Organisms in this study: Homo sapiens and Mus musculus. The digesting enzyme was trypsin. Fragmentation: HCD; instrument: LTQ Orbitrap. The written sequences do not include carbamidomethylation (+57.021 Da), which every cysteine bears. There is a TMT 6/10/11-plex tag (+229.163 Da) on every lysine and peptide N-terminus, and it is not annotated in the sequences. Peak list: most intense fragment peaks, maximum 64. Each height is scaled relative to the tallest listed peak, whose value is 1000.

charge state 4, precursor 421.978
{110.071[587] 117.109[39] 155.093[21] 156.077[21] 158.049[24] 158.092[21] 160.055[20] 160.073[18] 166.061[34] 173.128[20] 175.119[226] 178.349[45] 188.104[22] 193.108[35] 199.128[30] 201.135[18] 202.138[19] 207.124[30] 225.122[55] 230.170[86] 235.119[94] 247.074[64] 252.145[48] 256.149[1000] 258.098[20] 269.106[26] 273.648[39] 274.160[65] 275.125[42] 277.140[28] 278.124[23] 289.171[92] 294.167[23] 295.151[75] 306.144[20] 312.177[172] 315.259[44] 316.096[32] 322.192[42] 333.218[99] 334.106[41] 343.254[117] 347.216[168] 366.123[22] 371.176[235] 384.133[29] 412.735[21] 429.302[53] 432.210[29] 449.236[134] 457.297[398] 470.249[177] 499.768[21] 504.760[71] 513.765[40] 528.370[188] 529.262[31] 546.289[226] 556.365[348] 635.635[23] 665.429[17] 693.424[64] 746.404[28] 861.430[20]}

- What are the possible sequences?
  LNVHMDSIPHHR
Estimated probability: 99%

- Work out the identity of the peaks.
  175.119: y1
312.177: y2
449.236: y3
225.122: y3++
546.289: y4
273.648: y4++
746.404: y6
861.430: y7
343.254: b1
457.297: b2
556.365: b3
693.424: b4
347.216: b4++
412.735: b5++
470.249: b6++
513.765: b7++
158.092: y1-NH3
294.167: y2-H2O
295.151: y2-NH3
432.210: y3-NH3
529.262: y4-NH3
504.760: b7-H2O++
315.259: a1
429.302: a2
528.370: a3
665.429: a4
207.124: internal PH-CO
235.119: internal PH
247.074: internal MD
269.106: internal HM
275.125: internal HH
316.096: internal MDS-H2O
334.106: internal MDS
384.133: internal HMD
110.071: immonium H
230.170: cleaved tag

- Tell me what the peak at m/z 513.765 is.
  It is b7++ at m/z 513.765: the first 7 residues (LNVHMDS), charge 2+.

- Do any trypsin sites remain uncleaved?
  Count: 0.

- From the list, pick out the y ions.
  y1, y2, y3, y4, y6 and y7.